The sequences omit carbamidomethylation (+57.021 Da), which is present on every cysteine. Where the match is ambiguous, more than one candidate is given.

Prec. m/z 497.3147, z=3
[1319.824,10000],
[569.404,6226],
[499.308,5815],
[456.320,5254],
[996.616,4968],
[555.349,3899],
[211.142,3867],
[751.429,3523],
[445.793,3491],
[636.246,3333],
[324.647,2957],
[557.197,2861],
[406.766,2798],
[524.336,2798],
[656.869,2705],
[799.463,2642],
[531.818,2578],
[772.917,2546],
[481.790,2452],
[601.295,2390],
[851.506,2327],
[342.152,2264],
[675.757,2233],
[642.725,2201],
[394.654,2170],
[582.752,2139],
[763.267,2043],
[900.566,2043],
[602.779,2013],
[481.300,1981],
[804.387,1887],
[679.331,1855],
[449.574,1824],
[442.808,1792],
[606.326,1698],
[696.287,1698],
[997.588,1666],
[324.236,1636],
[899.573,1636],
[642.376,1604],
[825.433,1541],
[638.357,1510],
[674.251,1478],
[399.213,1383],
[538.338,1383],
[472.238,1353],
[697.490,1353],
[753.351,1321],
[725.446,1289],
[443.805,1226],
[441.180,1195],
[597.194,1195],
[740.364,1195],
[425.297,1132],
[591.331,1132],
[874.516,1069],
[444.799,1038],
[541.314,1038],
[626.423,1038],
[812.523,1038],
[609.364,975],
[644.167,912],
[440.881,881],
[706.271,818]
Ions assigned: {"406.766": "y(7)++", "456.320": "y(4)", "555.349": "y(10)++", "569.404": "y(5)", "697.490": "y(6)", "812.523": "y(7)", "899.573": "y(8)", "996.616": "y(9)", "1319.824": "y(12)"}
Best hit: GIPLIPSDKLPIVK
ID confidence: 99%
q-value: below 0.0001
Residues whose order the peaks leave open: G1-I2, P3-L4, P11-K14

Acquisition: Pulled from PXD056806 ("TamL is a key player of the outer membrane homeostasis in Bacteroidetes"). Organism: Flavobacterium johnsoniae. Sample conditions: medium: CYE medium. The proteins had been digested by trypsin. Data acquired on timsTOF Pro.